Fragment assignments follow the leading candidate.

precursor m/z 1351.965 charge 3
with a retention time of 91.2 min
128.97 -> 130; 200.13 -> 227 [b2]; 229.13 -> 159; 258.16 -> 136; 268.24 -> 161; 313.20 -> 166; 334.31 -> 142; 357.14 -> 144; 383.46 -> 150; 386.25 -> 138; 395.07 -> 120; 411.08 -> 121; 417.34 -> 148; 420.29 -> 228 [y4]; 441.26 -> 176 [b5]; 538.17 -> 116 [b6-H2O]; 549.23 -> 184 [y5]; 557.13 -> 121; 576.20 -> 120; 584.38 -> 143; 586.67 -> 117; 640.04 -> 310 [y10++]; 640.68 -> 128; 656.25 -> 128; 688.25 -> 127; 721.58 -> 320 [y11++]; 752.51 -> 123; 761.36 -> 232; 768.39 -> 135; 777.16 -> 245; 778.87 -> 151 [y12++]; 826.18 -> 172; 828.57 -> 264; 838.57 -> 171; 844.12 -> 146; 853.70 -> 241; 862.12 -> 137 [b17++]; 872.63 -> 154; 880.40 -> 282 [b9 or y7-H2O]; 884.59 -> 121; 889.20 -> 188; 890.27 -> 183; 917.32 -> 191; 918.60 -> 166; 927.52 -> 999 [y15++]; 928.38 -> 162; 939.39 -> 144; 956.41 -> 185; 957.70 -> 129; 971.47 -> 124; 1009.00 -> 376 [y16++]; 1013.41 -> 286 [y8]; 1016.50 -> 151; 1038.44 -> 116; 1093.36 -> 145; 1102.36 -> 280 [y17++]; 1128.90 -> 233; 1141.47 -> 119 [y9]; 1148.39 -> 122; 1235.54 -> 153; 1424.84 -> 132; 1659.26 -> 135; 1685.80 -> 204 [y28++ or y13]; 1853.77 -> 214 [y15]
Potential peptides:
- AQAGLDKPVVTTIEPMAEWYPAEDYHQDYWETSGR, 0.99
Modifications: none
Formula: C182H261N45O59S
Theoretical neutral mass: 4052.8527 Da
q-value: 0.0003
Source protein: Peptide methionine sulfoxide reductase MsrA (msrA, A0ABU5LT10)
Observed mass: 4052.873 Da

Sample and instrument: Organisms in this study: Rhizobium sp. Leaf68 and Sphingomonas sp. Leaf257. Proteins were proteolysed with trypsin. Measured on Orbitrap Fusion (HCD). Low-resolution MS/MS; allow 0.5 m/z on fragment masses.